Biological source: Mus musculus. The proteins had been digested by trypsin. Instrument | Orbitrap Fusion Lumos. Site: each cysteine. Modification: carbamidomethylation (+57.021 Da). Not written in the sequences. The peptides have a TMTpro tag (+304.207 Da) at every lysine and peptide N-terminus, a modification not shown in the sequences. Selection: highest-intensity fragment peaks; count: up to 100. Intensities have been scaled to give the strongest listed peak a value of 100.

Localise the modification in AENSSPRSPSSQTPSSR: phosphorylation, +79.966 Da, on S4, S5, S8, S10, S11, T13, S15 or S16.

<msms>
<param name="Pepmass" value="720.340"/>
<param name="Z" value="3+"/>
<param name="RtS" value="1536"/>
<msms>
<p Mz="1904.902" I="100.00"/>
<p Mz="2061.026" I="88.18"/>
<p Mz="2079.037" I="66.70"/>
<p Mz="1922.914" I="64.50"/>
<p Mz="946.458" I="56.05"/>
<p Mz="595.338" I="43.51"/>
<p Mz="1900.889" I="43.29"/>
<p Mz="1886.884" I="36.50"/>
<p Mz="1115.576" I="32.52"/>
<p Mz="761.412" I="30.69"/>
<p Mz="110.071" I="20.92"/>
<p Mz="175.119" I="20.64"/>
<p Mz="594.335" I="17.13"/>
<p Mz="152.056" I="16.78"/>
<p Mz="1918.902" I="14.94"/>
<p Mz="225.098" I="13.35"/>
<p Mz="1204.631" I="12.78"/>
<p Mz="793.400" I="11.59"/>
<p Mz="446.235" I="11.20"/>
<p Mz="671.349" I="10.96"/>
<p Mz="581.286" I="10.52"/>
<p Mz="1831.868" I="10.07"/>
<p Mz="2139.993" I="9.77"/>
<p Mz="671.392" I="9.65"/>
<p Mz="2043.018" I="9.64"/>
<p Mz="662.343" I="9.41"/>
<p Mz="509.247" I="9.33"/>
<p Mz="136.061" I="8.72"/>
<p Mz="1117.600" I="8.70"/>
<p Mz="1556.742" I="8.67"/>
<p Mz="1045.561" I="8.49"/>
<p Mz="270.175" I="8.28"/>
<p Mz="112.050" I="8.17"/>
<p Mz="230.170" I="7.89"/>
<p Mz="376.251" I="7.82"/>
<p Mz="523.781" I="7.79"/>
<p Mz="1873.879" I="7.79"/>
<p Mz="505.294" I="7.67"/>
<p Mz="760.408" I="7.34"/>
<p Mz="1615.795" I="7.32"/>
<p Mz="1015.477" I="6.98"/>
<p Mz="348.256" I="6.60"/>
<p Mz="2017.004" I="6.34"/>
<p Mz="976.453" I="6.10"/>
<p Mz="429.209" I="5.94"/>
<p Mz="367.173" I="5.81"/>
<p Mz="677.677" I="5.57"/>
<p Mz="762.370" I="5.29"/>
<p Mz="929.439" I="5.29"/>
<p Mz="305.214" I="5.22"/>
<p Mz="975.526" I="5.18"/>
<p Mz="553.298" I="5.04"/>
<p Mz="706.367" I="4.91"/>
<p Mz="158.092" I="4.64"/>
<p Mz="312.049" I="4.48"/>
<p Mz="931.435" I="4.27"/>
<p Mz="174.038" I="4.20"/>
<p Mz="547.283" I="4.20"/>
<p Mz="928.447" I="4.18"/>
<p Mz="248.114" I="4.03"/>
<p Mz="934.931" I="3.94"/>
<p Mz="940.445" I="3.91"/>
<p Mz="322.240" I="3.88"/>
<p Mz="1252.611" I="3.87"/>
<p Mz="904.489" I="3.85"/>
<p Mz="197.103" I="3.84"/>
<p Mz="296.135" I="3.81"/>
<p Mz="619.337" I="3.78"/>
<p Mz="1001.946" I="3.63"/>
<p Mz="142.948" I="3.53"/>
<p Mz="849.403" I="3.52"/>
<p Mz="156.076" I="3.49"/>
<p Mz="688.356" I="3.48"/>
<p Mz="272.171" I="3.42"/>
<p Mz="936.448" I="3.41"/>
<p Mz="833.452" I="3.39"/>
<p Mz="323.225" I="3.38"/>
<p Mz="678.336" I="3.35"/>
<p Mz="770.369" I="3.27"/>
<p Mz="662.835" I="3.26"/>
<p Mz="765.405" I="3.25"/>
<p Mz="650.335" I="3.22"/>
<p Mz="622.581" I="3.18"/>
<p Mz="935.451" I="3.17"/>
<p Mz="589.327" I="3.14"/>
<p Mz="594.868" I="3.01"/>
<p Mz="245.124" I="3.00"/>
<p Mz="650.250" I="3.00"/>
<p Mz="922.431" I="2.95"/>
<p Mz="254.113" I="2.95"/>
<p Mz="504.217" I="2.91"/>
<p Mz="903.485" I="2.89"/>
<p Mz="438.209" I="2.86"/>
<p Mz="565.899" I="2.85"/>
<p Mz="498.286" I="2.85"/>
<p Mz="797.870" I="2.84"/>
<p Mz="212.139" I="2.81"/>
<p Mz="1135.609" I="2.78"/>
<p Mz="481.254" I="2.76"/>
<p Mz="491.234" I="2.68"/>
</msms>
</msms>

The modified residue is S8: AENSSPRS[Phospho]PSSQTPSSR. The evidence from y8 at 849.403 and y9 at 946.458 fits S8 and not S10. Agreement with b7++ at 523.781 and b5 at 793.400 is found for S8 but not for S5. Evidence: y7 at 762.370, y8 at 849.403 and y9 at 946.458. Fits S8. Does not fit S11.

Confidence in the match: 99%
Matched peaks: 158.092 -> y1-NH3, 175.119 -> y1, 245.124 -> y2-NH3, 305.214 -> intact tag, 348.256 -> a1, 376.251 -> b1, 429.209 -> y4-NH3, 446.235 -> y4, 505.294 -> b2, 523.781 -> b7++, 547.283 -> y5, 619.337 -> b3, 650.335 -> b10-H3PO4++, 678.336 -> y13-H3PO4++, 688.356 -> b4-H2O, 706.367 -> b4, 762.370 -> y7, 765.405 -> a5, 793.400 -> b5, 849.403 -> y8, 928.447 -> y9-H2O, 929.439 -> y9-NH3, 946.458 -> y9, 1015.477 -> y10-H3PO4, 1115.576 -> b8-H3PO4, 1556.742 -> y15-H3PO4, 1615.795 -> b13-H3PO4